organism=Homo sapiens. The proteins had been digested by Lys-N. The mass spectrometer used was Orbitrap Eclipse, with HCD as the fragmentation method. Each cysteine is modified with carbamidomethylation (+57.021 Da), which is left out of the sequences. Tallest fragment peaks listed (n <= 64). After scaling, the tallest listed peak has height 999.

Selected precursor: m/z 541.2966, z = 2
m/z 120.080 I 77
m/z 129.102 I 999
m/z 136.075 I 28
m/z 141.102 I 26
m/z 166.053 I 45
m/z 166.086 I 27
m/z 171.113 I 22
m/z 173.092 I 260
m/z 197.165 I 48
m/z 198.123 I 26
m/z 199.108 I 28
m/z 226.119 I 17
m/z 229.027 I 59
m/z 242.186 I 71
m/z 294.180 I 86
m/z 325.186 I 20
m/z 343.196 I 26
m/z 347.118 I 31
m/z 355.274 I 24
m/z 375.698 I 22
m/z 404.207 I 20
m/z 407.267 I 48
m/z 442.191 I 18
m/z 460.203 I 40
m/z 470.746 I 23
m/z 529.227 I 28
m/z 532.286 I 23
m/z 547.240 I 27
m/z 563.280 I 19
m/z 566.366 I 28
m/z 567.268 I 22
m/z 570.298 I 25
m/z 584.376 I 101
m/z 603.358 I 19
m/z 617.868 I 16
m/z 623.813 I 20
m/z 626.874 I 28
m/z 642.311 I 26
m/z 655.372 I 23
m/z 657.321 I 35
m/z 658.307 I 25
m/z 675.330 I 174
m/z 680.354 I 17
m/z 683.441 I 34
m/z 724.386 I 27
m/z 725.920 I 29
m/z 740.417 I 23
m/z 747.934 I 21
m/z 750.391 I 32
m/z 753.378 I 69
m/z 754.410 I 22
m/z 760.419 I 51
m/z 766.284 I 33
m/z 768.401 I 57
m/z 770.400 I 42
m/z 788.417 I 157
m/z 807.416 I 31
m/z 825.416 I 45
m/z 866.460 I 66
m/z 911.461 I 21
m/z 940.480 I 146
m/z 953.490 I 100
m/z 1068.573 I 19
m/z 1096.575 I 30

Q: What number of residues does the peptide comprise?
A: The peptide is 10 residues long.

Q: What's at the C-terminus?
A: Phenylalanine [F].

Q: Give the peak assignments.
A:
y1	166.086
y2	294.180
y3	407.267
y7	753.378
y8	866.460
y9	953.490
b7	675.330
b8	788.417
b2-H2O	198.123
b2-NH3	199.108
b7-H2O	657.321
b7-NH3	658.307
b8-H2O	770.400
a8	760.419
prec-H2O(2+)	532.286
internal GSSD	347.118
imm. F	120.080

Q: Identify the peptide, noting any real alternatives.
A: KSLGSSDLKF 99%

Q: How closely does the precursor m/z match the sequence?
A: Theory gives m/z 541.2980; the error is then -2.7 ppm.

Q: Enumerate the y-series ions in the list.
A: y1, y2, y3, y7, y8 and y9.

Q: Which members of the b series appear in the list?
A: b7 and b8.